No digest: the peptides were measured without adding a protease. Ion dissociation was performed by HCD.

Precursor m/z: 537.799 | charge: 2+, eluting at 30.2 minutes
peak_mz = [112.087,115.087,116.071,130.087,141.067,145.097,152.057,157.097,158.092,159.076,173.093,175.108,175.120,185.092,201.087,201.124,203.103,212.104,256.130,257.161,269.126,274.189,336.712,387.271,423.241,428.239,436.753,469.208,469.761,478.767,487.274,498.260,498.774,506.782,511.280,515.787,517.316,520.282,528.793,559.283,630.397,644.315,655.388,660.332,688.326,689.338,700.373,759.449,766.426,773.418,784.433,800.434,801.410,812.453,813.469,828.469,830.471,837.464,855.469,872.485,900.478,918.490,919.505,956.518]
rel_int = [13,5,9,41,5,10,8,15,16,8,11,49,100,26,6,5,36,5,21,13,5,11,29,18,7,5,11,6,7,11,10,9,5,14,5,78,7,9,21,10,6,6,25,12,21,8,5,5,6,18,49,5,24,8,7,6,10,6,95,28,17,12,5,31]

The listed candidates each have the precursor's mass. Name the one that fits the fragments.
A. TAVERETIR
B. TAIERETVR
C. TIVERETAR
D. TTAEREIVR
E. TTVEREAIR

Answer D: TTAEREIVR. Matched ions (b and y): 4 for A, 7 for B, 3 for C, 12 for D and 7 for E.

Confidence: 0.99
Annotated peaks: imm. R-NH3 at 112.087; internal TA-CO at 145.097; y1-NH3 at 158.092; internal TA at 173.093; a2 at 175.108; y1 at 175.120; b2-H2O at 185.092; internal AE at 201.087; b2 at 203.103; b3-H2O at 256.130; y2-NH3 at 257.161; y2 at 274.189; y5++ at 336.712; y3 at 387.271; y7-NH3++ at 428.239; y7++ at 436.753; y8-NH3++ at 478.767; y8++ at 487.274; prec-H2O++ at 528.793; b5 at 559.283; y5-NH3 at 655.388; a6 at 660.332; b6 at 688.326; a7 at 773.418; y6-NH3 at 784.433; b7 at 801.410; y7-NH3 at 855.469; y7 at 872.485; b8 at 900.478; y8-NH3 at 956.518